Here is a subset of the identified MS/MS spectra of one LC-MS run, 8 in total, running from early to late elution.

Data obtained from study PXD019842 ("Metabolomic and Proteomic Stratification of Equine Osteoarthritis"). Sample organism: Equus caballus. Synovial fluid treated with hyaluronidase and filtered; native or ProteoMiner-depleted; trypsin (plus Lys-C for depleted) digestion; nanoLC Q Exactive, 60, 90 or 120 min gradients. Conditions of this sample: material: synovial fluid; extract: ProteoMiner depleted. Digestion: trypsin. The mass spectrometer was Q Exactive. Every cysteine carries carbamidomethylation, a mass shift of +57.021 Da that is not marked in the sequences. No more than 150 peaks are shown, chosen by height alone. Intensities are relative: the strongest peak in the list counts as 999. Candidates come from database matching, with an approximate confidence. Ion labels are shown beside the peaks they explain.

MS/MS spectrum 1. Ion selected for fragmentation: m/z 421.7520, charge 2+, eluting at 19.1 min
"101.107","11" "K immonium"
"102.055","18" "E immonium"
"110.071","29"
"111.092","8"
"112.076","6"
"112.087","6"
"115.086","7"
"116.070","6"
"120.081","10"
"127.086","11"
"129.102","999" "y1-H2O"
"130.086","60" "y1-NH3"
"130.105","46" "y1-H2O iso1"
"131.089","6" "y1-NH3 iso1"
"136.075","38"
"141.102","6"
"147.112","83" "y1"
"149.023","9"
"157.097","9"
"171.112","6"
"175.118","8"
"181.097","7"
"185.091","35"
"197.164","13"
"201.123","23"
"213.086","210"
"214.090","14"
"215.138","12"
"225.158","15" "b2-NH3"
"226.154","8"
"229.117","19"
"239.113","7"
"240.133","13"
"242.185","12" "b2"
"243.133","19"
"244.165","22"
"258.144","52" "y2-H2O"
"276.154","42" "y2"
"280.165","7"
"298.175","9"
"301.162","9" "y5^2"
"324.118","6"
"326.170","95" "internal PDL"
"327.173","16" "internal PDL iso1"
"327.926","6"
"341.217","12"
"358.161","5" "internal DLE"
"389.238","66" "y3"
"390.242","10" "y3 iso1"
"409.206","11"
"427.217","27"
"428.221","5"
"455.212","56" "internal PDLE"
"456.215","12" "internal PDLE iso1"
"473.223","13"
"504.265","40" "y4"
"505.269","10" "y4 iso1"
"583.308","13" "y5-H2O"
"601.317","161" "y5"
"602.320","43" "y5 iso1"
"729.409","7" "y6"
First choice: LKPDLEK (confidence 90%)
Modifications: none
Bond coverage: 6 of 6
Order taken from the database: none

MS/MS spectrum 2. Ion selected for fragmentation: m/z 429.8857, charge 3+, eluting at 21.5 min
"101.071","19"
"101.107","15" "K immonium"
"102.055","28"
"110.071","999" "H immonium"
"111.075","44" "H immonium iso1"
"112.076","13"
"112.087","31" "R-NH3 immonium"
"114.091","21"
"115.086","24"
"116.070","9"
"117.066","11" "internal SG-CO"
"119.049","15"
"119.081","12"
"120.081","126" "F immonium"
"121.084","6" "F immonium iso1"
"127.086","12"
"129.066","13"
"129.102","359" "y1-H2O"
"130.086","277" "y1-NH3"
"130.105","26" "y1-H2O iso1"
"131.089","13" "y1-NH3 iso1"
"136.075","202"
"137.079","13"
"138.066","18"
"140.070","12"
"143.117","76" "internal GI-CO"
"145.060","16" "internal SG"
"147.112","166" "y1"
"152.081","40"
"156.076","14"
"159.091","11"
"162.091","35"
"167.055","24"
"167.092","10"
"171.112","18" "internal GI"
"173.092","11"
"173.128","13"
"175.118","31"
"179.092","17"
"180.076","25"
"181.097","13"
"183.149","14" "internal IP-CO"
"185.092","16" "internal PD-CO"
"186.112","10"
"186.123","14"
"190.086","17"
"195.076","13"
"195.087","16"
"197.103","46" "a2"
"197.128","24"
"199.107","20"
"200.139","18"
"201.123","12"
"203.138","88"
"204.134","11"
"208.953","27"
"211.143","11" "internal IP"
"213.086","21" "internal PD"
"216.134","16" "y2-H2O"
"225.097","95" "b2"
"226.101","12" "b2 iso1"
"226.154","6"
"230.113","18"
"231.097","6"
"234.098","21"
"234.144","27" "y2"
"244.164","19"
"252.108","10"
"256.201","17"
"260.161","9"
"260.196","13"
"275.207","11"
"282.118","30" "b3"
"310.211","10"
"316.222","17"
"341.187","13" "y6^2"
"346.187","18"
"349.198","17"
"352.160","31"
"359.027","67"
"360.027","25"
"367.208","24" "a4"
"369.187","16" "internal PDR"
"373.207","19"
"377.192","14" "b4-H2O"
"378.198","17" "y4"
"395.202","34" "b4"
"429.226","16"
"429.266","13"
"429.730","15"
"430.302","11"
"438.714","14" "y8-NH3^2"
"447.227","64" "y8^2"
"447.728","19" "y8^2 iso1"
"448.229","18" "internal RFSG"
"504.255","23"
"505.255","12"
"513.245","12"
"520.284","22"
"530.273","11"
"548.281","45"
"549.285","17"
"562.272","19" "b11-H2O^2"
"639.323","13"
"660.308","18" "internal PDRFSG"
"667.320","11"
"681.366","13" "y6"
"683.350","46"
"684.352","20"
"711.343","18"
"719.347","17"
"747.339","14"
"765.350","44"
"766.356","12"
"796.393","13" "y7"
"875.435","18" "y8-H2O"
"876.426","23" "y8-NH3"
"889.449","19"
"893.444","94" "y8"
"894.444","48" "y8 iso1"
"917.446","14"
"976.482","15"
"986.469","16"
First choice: HSGIPDRFSGSK (confidence 99%)
Modifications: none
Bond coverage: 8 of 11
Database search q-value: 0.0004
Order taken from the database: H1-S2, R7-F8, S9-G10

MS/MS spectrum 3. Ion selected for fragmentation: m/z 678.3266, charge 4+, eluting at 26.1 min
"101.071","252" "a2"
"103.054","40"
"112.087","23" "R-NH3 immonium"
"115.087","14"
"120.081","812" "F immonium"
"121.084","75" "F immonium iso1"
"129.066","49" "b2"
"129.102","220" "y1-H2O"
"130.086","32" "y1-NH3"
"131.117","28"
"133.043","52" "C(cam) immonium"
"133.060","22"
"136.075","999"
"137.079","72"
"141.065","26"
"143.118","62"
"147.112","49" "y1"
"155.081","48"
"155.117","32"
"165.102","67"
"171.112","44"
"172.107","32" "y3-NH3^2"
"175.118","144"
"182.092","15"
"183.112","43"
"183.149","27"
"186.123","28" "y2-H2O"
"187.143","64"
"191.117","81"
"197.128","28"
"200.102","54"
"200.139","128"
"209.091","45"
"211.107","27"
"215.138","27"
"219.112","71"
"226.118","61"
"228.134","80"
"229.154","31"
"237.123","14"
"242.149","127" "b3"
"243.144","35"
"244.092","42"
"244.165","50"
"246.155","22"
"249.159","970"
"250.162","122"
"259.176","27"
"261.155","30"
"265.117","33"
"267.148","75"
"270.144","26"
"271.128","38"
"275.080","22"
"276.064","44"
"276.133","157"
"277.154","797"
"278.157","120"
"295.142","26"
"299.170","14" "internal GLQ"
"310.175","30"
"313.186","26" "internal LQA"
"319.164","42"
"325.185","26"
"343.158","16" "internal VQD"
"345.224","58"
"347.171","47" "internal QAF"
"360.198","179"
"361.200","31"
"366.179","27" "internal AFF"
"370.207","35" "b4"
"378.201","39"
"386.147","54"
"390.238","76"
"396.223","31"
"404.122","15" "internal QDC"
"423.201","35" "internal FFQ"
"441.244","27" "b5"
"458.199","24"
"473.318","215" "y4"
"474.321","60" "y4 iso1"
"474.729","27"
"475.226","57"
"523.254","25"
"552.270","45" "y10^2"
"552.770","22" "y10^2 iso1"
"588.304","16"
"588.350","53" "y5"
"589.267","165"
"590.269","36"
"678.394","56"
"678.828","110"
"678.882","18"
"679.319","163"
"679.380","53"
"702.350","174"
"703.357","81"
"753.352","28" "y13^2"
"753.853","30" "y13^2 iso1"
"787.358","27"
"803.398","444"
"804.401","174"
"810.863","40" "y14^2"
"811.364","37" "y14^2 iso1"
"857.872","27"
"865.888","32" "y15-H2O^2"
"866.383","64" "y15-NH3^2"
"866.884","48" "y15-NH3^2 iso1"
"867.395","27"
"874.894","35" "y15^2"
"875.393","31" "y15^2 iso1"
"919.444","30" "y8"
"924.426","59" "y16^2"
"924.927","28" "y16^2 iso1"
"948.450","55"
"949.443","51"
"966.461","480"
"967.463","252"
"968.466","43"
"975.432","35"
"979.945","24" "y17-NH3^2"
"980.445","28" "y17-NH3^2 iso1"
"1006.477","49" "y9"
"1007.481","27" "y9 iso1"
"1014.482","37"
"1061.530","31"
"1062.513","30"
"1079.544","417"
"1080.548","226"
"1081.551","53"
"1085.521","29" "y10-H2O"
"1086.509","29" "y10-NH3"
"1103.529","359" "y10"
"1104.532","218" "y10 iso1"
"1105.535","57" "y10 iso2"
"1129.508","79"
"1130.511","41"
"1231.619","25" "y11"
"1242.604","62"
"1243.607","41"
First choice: AGLQAFFQVQDCNKPSSEDDIRGK (confidence 99%)
Modifications: only the fixed ones
Bond coverage: 15 of 23
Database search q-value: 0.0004
Order taken from the database: A1-G2, F6-Q8, C12-N13, S17-D19, I21-G23
Another precursor seems to contribute: IYLYTLNDNAR (2+, m/z 678.35): y1 175.118, y2 246.155, b2 277.154, y3 360.198, b3 390.238, y4 475.226, y5 589.267, y6 702.350, y7 803.398, y8 966.461, y9 1079.544, y10 1242.604

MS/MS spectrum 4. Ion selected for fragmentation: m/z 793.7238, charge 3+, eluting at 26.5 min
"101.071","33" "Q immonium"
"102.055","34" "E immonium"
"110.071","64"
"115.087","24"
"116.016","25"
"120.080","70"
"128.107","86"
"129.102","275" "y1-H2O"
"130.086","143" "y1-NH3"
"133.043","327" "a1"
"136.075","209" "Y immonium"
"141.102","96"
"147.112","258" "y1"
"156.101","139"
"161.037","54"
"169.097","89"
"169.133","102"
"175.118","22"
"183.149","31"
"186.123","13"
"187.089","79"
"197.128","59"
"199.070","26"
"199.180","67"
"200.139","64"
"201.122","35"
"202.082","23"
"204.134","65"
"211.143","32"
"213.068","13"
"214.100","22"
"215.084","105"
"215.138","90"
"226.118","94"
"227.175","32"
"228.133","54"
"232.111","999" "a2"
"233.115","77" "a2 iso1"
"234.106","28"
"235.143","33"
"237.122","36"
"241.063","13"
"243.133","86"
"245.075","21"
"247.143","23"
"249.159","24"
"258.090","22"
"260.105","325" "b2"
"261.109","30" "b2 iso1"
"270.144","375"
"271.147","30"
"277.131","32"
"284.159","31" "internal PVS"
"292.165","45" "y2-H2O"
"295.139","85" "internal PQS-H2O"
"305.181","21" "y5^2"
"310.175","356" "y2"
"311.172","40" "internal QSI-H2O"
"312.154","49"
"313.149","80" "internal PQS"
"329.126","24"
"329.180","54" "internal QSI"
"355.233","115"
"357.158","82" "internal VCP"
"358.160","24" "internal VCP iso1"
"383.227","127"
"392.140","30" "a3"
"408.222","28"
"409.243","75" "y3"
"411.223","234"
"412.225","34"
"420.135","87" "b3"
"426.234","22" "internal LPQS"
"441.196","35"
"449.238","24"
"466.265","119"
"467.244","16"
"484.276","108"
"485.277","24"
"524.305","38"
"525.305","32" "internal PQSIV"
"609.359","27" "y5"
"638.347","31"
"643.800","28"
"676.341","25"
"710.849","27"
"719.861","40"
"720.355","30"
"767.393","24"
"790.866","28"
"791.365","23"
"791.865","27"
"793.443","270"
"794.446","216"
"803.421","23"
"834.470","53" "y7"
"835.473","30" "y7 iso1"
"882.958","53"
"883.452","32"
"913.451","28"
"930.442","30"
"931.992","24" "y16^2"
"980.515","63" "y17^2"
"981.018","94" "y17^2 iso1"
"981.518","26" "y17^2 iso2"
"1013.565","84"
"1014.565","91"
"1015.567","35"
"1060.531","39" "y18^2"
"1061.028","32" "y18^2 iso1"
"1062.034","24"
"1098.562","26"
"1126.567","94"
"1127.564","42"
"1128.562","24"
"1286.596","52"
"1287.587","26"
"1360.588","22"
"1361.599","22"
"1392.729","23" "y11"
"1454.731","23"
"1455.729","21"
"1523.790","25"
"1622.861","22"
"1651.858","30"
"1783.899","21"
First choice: CVCPVSNAVCRELPQSIVYK (confidence 90%)
Modifications: only the fixed ones
Bond coverage: 9 of 19
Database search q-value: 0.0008
Order taken from the database: C1-V2, V5-V9, C10-L13, P14-Q15, S16-I17

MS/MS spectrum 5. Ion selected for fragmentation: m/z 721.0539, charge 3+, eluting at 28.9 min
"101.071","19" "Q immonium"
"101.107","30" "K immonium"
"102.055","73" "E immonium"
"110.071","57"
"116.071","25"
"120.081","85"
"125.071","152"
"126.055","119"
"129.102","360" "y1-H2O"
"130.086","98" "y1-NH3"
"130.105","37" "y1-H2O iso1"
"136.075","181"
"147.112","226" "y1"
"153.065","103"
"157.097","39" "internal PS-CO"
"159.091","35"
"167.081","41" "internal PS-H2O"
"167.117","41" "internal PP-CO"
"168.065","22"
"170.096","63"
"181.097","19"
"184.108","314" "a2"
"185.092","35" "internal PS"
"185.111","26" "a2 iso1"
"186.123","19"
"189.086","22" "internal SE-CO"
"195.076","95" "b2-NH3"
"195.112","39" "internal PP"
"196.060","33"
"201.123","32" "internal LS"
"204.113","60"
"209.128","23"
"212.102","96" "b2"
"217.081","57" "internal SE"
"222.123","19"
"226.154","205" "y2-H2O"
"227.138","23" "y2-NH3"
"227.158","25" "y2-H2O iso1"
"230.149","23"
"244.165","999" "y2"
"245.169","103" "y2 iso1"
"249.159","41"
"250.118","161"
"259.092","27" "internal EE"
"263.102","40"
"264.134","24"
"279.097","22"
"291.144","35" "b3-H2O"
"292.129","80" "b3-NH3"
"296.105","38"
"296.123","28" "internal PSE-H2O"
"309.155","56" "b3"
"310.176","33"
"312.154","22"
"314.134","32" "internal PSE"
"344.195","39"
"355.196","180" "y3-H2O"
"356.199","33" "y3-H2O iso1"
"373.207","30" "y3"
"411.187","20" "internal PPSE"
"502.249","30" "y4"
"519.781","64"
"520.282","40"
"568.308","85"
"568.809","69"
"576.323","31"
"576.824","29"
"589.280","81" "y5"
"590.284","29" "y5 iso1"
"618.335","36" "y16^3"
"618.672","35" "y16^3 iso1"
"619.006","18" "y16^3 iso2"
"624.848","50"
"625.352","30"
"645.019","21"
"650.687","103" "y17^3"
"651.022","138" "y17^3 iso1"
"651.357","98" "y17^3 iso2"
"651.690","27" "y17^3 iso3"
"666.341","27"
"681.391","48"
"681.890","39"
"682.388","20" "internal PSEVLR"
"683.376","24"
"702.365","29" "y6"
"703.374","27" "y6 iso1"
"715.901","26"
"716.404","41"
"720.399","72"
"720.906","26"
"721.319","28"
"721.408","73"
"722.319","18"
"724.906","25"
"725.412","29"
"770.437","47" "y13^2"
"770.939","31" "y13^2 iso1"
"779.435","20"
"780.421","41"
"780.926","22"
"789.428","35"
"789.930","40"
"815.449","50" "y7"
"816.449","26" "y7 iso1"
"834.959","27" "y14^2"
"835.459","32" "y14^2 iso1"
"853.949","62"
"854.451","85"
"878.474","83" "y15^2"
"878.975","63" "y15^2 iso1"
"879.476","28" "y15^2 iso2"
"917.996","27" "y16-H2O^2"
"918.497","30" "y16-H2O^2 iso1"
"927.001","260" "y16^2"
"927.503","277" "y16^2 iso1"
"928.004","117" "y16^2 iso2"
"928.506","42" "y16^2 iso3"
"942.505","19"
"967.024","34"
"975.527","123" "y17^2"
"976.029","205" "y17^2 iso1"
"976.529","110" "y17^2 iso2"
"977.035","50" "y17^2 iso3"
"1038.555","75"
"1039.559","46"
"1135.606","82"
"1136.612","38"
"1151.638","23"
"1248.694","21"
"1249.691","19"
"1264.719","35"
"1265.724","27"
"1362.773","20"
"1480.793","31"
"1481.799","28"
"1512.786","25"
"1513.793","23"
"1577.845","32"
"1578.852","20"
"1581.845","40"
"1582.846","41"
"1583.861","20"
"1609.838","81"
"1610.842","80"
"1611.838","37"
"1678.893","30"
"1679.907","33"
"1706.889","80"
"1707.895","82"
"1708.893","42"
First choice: NPPPSEVLRIQDILSEEPK (confidence 99%)
Modifications: none
Bond coverage: 12 of 18
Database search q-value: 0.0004
Order taken from the database: N1-P2, V7-D12

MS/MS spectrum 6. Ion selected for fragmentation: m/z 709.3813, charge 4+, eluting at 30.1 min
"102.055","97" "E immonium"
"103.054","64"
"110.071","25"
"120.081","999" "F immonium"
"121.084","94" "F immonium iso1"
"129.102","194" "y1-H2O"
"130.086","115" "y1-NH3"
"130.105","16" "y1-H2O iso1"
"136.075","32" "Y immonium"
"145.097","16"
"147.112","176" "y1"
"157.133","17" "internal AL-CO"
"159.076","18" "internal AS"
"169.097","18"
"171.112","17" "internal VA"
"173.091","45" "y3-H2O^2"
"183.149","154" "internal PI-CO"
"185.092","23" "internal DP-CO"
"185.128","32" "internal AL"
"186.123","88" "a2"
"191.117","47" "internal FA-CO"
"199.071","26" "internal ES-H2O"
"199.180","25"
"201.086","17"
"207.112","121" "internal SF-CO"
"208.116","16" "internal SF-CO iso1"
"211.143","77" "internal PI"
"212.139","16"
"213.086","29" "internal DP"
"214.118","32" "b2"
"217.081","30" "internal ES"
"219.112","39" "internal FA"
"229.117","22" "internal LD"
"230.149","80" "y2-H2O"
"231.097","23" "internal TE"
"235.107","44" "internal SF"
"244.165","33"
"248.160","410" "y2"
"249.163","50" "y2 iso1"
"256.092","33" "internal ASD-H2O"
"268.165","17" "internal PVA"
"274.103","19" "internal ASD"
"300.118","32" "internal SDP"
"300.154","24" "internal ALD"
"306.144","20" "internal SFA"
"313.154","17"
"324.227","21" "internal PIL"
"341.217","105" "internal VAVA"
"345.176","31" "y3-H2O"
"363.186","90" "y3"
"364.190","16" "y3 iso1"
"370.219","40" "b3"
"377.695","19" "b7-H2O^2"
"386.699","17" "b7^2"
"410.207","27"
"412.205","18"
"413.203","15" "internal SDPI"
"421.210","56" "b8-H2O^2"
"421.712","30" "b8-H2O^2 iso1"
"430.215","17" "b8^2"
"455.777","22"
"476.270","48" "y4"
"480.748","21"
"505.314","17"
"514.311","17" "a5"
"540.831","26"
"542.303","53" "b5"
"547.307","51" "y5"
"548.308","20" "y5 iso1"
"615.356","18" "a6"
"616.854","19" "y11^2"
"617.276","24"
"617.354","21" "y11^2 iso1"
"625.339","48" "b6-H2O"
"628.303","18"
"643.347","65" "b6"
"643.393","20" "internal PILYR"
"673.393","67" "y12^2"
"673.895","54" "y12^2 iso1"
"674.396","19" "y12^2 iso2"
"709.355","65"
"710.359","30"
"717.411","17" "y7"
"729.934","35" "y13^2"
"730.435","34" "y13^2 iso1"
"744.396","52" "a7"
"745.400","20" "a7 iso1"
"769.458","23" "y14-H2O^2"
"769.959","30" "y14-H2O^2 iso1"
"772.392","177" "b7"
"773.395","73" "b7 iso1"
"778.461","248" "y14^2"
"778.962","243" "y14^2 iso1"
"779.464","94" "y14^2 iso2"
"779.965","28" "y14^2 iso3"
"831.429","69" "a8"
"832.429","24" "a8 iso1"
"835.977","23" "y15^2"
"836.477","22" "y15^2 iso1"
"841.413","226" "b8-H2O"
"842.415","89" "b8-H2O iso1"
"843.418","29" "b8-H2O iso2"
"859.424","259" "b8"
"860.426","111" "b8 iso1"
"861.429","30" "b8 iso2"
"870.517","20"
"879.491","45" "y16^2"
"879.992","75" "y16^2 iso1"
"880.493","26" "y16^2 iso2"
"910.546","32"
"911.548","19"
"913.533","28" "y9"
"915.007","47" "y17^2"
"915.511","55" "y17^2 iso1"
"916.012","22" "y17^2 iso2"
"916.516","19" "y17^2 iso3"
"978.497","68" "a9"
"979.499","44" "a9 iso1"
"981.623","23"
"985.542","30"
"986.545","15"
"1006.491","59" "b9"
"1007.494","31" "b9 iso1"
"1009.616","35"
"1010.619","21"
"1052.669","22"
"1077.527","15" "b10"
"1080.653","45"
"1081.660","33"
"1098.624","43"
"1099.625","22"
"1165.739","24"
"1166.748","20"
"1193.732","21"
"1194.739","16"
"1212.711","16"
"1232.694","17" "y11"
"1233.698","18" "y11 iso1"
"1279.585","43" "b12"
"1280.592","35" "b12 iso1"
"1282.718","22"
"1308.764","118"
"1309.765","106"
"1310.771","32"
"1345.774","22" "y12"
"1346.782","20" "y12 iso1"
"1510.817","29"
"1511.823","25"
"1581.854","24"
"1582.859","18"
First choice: NVRTATESFASDPILYRPVAVALDTK (confidence 99%)
Modifications: none
Bond coverage: 20 of 25
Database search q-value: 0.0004
Order taken from the database: N1-V2, T4-A5, Y16-R17, P18-V19, A20-V21

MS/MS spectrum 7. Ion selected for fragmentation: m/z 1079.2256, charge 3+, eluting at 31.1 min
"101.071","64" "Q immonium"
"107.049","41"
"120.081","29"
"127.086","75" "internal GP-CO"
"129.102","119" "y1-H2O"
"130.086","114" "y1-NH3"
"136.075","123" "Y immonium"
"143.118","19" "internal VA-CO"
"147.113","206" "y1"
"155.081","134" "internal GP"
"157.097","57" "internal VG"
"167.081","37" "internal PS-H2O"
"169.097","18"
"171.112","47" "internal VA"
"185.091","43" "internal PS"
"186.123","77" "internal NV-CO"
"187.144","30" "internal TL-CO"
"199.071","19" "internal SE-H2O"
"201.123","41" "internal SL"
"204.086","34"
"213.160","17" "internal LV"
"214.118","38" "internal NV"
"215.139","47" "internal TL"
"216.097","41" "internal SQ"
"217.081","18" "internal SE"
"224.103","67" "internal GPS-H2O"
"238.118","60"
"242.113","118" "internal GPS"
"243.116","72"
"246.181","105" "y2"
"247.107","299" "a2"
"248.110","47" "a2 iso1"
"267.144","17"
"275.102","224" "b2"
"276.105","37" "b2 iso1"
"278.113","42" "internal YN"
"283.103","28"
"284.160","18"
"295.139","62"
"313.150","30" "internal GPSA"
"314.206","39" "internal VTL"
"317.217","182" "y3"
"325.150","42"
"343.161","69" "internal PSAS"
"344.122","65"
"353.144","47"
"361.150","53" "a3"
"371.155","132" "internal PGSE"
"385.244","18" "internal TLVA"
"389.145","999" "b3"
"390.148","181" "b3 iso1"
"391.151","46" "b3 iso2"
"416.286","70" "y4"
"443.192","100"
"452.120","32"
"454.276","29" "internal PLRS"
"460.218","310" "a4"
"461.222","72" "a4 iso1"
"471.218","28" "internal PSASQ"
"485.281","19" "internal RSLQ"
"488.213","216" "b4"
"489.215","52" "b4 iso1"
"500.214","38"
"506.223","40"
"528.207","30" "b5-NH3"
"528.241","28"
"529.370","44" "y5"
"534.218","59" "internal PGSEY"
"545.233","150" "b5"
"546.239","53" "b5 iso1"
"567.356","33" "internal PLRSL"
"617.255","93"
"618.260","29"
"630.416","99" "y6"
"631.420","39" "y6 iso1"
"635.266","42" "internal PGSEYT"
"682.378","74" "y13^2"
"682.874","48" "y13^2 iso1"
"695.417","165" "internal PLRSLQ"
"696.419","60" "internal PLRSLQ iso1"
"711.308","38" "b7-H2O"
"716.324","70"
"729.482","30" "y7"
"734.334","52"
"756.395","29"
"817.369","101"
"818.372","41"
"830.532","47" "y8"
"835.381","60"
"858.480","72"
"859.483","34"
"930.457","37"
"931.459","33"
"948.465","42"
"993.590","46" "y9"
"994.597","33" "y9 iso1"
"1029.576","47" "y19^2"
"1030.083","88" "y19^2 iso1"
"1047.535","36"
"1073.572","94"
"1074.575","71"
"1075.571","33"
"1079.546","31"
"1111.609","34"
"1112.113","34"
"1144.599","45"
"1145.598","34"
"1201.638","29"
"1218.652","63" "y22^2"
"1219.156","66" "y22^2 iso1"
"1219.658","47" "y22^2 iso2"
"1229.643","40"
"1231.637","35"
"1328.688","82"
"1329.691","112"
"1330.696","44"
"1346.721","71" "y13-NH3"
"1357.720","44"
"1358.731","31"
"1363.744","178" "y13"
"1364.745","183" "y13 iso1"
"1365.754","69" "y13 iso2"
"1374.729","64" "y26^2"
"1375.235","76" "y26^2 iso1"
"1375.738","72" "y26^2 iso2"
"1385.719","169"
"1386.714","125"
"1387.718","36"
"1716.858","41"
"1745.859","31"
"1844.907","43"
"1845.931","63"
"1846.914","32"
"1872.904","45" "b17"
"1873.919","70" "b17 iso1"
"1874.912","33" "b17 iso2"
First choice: [Gln->pyro-Glu]-QYNVGPSASQYPLRSLQPGSEYTVTLVAVK (confidence 99%)
Modifications: cyclisation to pyroglutamate on the N-terminus
Bond coverage: 16 of 29
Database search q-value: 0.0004
Order taken from the database: Q1-Y2, P6-A8, S9-Y11, P12-Q17, P18-E21

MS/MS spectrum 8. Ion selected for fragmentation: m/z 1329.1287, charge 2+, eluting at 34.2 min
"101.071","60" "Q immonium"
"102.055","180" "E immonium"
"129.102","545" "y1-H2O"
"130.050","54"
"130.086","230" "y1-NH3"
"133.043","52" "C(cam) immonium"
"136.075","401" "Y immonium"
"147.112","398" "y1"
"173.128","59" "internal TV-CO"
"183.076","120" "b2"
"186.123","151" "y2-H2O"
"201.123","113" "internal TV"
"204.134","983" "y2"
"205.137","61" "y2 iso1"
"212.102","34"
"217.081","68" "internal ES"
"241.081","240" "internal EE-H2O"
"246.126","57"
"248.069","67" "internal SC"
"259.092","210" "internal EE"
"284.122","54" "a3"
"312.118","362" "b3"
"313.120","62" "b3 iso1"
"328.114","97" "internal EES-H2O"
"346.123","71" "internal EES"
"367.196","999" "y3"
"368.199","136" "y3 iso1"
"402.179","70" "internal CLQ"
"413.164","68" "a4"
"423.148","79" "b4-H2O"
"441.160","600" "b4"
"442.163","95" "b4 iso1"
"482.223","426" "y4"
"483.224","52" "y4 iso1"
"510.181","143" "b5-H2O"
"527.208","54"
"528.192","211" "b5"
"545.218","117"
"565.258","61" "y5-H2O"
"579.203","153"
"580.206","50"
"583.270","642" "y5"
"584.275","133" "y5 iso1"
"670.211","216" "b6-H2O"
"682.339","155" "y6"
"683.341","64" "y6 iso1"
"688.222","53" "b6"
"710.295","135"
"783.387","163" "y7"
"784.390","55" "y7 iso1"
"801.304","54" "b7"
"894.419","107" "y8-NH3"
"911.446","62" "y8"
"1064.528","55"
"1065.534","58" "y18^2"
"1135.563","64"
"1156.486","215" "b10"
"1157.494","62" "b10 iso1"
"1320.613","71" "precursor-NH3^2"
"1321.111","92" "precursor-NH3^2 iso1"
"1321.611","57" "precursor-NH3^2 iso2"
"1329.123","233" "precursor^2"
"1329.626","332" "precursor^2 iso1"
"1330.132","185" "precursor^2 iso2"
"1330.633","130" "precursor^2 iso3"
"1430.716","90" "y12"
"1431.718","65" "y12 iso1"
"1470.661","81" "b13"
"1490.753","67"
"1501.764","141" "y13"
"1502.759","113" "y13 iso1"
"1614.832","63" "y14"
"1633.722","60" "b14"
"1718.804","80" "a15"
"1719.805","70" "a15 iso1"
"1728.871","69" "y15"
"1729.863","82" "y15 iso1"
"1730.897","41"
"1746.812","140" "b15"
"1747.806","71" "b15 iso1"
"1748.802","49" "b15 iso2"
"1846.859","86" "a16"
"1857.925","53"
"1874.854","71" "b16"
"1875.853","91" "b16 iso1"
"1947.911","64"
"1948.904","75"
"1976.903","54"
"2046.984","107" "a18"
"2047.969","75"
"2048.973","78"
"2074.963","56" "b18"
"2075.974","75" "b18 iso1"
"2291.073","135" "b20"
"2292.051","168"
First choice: [Gln->pyro-Glu]-QAEESCLQNLASRYLQTVTDYGK (confidence 99%)
Modifications: cyclisation to pyroglutamate on the N-terminus
Bond coverage: 20 of 22
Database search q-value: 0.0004
Order taken from the database: Q1-A2, S12-R13